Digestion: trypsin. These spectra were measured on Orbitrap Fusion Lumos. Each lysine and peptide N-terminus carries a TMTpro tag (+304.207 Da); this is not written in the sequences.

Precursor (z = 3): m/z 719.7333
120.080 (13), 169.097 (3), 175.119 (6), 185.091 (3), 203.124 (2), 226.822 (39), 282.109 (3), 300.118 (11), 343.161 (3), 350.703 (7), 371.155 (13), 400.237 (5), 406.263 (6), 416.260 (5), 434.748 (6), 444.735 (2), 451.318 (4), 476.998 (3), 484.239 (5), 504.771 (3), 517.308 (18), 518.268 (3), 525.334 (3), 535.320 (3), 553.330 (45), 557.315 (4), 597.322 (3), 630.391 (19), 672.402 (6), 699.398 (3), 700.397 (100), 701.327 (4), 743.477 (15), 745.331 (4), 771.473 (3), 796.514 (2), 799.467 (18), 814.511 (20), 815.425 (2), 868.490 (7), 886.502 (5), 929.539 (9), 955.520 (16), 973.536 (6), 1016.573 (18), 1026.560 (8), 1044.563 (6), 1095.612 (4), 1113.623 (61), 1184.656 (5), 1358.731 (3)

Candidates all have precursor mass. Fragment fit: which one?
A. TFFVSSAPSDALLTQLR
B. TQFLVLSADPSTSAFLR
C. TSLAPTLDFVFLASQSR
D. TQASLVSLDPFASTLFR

A. In terms of matched b and y ions, the counts are 19 for A, 2 for B, 2 for C and 2 for D.

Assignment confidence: firm
Peak labels:
175.12  y1
416.26  y3
517.31  y4
630.39  y5
743.48  y6
814.51  y7
929.54  y8
1016.57  y9
1113.62  y10
557.32  y10^2+
1184.66  y11
1358.73  y13
406.26  b1
553.33  b2
700.40  b3
799.47  b4
886.50  b5
973.54  b6
1044.56  b7
1095.61  y10-18
535.32  b2-18
868.49  b5-18
955.52  b6-18
1026.56  b7-18
525.33  a2
672.40  a3
771.47  a4
169.10  internal-AP
185.09  internal-PS
282.11  internal-PSD-18
300.12  internal-PSD
343.16  internal-SSAP
371.16  internal-APSD
484.24  internal-PSDAL
597.32  internal-PSDALL
120.08  imm(F)